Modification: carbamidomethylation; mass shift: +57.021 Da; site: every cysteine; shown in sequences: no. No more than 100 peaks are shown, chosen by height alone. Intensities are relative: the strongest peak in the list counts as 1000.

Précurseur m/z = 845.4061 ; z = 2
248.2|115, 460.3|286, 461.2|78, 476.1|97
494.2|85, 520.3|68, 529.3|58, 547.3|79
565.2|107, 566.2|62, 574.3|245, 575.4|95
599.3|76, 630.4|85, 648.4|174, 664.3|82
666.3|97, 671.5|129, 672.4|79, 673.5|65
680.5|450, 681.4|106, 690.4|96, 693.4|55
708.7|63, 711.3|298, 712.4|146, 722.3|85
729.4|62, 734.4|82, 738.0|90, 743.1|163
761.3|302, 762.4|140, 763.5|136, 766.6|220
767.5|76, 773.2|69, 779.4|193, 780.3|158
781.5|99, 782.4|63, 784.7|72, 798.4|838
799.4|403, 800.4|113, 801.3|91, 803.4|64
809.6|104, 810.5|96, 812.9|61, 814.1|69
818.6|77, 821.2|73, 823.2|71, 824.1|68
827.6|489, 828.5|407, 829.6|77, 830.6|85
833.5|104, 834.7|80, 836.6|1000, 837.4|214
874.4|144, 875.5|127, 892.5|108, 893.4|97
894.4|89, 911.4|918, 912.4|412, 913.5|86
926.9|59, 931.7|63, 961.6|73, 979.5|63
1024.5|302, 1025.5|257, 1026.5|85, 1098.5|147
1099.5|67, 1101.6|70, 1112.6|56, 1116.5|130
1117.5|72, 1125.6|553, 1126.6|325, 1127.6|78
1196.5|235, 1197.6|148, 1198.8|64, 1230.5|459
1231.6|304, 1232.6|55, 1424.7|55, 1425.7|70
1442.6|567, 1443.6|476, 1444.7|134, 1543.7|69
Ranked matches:
1. ASGDYATIISHNPDTK (0.99)
Error: -1.7 ppm | Explained intensity: 67% | Bond coverage: 14 of 15 | Measured neutral mass: 1688.798 Da | Residues whose order the peaks leave open: A1-S2
Peaks accounted for: 248.2 [y2], 460.3 [y4], 461.2 [y4 13C], 476.1 [b5-H2O], 494.2 [b5], 547.3 [b6-H2O], 565.2 [b6], 574.3 [y5], 575.4 [y5 13C], 648.4 [b7-H2O], 664.3 [b13++], 666.3 [b7], 671.5 [y12-H2O++], 680.5 [y12++], 693.4 [y6-H2O], 711.3 [y6], 712.4 [y6 13C], 738.0 [y13++], 761.3 [b8-H2O], 762.4 [b8-H2O 13C], 766.6 [y14++], 779.4 [b8], 798.4 [y7], 799.4 [y7 13C], 836.6 [precursor-H2O++], 874.4 [b9-H2O], 892.5 [b9], 911.4 [y8], 912.4 [y8 13C], 961.6 [b10-H2O], 979.5 [b10], 1024.5 [y9], 1098.5 [b11-H2O], 1116.5 [b11], 1117.5 [b11 13C], 1125.6 [y10], 1126.6 [y10 13C], 1196.5 [y11], 1197.6 [y11 13C], 1230.5 [b12], 1231.6 [b12 13C], 1424.7 [b14-H2O], 1425.7 [b14-NH3], 1442.6 [b14], 1443.6 [b14 13C], 1543.7 [b15]

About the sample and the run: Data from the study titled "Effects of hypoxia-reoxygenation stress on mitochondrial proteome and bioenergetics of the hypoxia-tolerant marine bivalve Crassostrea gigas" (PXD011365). Organism: Magallana gigas. enzyme=trypsin. Fragment tolerance: 0.5 m/z.